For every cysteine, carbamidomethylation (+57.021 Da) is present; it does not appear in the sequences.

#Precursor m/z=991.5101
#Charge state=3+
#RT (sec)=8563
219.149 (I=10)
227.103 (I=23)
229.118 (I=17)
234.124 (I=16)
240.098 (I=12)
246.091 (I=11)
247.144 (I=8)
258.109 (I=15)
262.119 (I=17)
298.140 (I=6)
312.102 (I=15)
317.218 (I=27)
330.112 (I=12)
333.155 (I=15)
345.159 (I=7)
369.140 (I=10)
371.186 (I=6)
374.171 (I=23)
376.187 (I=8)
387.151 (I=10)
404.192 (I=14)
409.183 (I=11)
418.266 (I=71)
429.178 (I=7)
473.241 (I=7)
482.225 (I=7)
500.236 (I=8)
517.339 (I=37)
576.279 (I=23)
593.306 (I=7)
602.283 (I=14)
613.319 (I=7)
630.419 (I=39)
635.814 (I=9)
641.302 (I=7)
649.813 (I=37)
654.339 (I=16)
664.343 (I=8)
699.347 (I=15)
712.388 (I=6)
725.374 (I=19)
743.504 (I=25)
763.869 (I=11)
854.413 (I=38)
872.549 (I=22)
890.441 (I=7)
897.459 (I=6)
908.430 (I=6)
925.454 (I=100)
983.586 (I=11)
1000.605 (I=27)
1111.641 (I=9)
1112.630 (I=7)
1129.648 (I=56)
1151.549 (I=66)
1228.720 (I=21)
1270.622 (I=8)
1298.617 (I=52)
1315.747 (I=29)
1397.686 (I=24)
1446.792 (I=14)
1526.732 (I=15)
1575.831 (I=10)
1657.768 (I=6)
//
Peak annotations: 317.218 = y3 +GIK, 418.266 = y4 +T, 517.339 = y5 +V, 630.419 = y6 +L, 743.504 = y7 +I, 872.549 = y8 +E, 1000.605 = y9 +Q, 1129.648 = y10 +E, 1228.720 = y11 +V, 1315.747 = y12 +S, 1446.792 = y13 +M, 1575.831 = y14 +E, 262.119 = b2 +NF, 333.155 = b3 +A, 404.192 = b4 +A, 654.339 = b6 +IH, 725.374 = b7 +A, 854.413 = b8 +E, 925.454 = b9 +A, 1151.549 = b11 +PE, 576.279 = b11++, 1298.617 = b12 +F, 649.813 = b12++, 1397.686 = b13 +V, 699.347 = b13++, 1526.732 = b14 +E, 763.869 = b14++, 1657.768 = b15 +M, 983.586 = y9-NH3, 1111.641 = y10-H2O, 1112.630 = y10-NH3, 908.430 = b9-NH3, 641.302 = b12-NH3++, 234.124 = a2, 897.459 = a9, 1270.622 = a12, 219.149 = int FV-CO, 227.103 = int PE, 229.118 = int VE, 240.098 = int EQ-H2O, 247.144 = int FV, 258.109 = int EQ, 298.140 = int EAP, 369.140 = int EQE-H2O, 374.171 = int PEF, 376.187 = int EFV, 387.151 = int EQE, 409.183 = int HAEA, 473.241 = int PEFV, 500.236 = int EQEI, 602.283 = int PEFVE
Sequence: NFAAIHAEAPEFVEMSVEQEILVTGIK
Reliability: very high, 99%
PTMs: none
Monoisotopic mass: 2971.5001 Da
Precursor error: +2.8 ppm
Bonds covered: 21 of 26
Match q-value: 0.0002
Protein: ATP synthase subunit beta, mitochondrial (atp-2, P46561)
Protein positions: 171-197
Species: Caenorhabditis elegans
Observed mass: 2971.508 Da
Order taken from the database: N1-F2, I5-H6, P10-E11, G25-K27

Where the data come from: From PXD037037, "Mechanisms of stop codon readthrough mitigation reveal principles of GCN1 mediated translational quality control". Species in the dataset: Caenorhabditis elegans and Homo sapiens. Peptides were generated by digestion with trypsin. Measured on Q Exactive HF (HCD).